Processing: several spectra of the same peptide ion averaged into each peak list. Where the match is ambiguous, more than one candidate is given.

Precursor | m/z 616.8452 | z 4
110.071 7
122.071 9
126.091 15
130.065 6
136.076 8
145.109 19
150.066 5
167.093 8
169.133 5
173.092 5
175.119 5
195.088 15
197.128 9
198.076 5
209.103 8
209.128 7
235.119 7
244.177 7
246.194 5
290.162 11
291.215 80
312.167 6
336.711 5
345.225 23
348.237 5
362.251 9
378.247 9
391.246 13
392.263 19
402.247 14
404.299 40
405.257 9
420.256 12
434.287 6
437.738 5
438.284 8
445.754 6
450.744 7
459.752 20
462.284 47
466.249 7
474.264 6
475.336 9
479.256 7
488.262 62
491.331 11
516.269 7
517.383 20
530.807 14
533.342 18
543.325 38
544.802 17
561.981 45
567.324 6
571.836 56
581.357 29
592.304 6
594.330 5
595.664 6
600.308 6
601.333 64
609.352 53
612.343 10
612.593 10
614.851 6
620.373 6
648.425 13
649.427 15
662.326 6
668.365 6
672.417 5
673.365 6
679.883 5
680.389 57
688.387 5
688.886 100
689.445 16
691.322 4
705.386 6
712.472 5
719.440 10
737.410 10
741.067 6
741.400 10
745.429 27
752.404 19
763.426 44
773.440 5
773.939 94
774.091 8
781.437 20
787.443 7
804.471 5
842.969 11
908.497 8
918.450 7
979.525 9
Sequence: [iTRAQ4plex]-VFAFATHGLFSGPAIDRIEK[iTRAQ4plex]
ID confidence: very strong, 99%
Could also be: -
Modified residues: an iTRAQ 4-plex tag on the N-terminus and an iTRAQ 4-plex tag on K20
Molecular formula: C110[13C]6H178N28[15N]2O29
Fragment matches: 110.071 imm. H, 145.109 intact tag, 167.093 int HG-CO, 173.092 int AT, 195.088 int HG, 244.177 b1, 291.215 y1, 336.711 y4-NH3^2, 345.225 y4^2, 391.246 b2, 402.247 y2-H2O, 420.256 y2, 434.287 a3, 450.744 b7-H2O^2, 459.752 b7^2, 462.284 b3, 479.256 b8-H2O^2, 488.262 b8^2, 533.342 y3, 543.325 y8^2, 544.802 b9^2, 561.981 y14^3, 571.836 y9^2, 581.357 a4, 595.664 y15^3, 609.352 b4, 612.343 p-H2O^4, 612.593 p-NH3^4, 668.365 y17^3, 672.417 y4-NH3, 679.883 y11-H2O^2, 680.389 b5, 688.886 y11^2, 689.445 y4, 741.067 y19^3, 741.400 y19^3 isotope, 745.429 y12^2, 763.426 b6-H2O, 773.939 y13^2, 781.437 b6, 787.443 y5-NH3, 804.471 y5

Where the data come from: Taxon: Plasmodium falciparum. Fragmentation | HCD.